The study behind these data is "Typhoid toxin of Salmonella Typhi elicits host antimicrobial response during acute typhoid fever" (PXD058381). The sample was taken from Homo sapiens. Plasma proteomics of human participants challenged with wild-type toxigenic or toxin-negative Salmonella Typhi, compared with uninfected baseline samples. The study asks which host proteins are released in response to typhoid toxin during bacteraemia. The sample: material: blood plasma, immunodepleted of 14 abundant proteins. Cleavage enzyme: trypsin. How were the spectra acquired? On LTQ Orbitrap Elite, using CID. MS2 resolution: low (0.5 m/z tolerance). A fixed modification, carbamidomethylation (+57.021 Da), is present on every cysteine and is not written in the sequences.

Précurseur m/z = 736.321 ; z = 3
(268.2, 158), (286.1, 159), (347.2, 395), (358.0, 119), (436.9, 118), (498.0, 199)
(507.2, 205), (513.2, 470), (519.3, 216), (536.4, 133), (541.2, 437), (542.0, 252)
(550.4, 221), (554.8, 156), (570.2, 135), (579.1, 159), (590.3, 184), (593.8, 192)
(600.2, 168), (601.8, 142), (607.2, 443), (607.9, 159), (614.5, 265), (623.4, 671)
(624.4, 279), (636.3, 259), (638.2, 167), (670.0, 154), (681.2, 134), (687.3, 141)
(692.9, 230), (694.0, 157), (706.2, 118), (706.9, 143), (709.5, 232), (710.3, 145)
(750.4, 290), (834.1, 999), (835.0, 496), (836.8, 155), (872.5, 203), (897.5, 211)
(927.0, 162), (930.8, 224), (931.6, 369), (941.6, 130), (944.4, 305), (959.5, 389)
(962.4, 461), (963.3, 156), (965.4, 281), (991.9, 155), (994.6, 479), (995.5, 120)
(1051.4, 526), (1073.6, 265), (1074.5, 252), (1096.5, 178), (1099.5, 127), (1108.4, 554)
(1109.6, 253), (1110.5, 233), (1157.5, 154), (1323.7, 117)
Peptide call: (+27.99)-TCNHPVPQHGGPFCAGDATR
Confidence: highly likely
Elemental formula: C91H135N31O30S2
Theoretical neutral mass: 2205.9433 Da
Explained intensity: 51%
Bond coverage: 13 of 19
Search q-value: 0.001
Protein: Properdin (CFP, P27918)
Residues: 283-302
Neutral mass: 2205.941 Da
Residues whose order the peaks leave open: T1-C2, N3-H4, V6-P7, G16-D17, A18-R20
Ions assigned:
347.2,y3
519.3,y5
541.2,b4
554.8,y11(2+)
590.3,y6
607.2,b11(2+)
614.5,y12-18(2+)
623.4,y12(2+)
638.2,b5
687.3,y13(2+)
750.4,y7
834.1,y16(2+)
897.5,y8
930.8,b17(2+)
944.4,b8-18
959.5,y18(2+)
962.4,b8
963.3,b8 iso1
994.6,y9
995.5,y9 iso1
1051.4,y10
1099.5,b9
1108.4,y11
1109.6,y11 iso1